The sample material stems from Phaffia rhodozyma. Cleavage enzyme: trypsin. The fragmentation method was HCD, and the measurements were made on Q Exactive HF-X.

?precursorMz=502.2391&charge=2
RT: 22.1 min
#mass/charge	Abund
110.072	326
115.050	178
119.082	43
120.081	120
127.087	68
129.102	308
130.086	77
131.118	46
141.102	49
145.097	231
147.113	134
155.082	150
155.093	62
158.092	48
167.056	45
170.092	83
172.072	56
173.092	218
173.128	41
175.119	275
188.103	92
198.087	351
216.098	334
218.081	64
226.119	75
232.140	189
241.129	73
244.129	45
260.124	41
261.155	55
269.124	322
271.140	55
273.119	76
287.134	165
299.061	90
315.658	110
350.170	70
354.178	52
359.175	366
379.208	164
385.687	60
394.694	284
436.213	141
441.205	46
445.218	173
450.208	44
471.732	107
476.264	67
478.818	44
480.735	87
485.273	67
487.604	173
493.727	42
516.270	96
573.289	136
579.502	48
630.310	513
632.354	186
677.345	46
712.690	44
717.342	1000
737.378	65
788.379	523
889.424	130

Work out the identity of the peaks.
717.342 y7, 788.379 y8, 630.310 y6, 359.175 y7++, 198.087 b2-H2O, 216.098 b2, 110.072 imm H, 269.124 b3-H2O, 394.694 y8++, 175.119 y1, 145.097 int. TA-CO, 173.092 int. TA, 232.140 y2, 115.050 b1, 445.218 y9++, 287.134 b3, 379.208 y3, 155.082 int. TA-H2O, 436.213 y9-H2O++, 573.289 y5, 889.424 y9, 120.081 imm F, 315.658 y6++, 516.270 y4, 188.103 a2, 273.119 int. ASGG, 350.170 y7-H2O++, 385.687 y8-H2O++, 158.092 y1-NH3, 493.727 prec-NH3++, 260.124 int. TAS

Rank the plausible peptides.
(carb)-ATASGGHFGR
Assignment confidence: high
Alternatives: none close

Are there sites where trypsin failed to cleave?
Missed sites: 0.